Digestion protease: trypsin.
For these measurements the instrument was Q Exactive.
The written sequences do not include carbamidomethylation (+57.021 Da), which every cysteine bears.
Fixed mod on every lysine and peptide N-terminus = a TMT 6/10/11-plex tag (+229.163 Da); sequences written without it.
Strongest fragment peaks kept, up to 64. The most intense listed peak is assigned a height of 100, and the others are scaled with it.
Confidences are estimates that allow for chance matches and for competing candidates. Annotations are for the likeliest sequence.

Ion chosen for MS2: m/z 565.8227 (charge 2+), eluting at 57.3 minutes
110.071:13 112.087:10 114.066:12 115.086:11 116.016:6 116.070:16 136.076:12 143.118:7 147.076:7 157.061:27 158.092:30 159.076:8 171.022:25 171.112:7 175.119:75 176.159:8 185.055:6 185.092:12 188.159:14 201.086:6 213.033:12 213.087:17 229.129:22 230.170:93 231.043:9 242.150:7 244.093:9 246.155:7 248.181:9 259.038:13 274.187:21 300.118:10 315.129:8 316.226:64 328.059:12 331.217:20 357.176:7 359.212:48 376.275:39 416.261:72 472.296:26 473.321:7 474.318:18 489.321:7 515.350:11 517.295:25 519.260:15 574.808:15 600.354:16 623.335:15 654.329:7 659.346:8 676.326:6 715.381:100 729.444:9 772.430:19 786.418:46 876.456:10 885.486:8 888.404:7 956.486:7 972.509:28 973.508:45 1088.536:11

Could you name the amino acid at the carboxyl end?
R = arginine.

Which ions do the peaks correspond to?
715.381  b4
230.170  intact tag
175.119  y1
416.261  y4
359.212  b1
786.418  b5
158.092  y1-17
472.296  b2
229.129  y2-17
331.217  a1
772.430  y7
600.354  b3
112.087  imm(R-17)
885.486  b6
315.129  int(QDA)
659.346  y6
242.150  int(AVA)
246.155  y2
357.176  int(IQD)

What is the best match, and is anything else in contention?
EIQDAVAR (secure)

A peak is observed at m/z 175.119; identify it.
m/z 175.119 corresponds to y1, i.e. the last residue (R), charge 1+.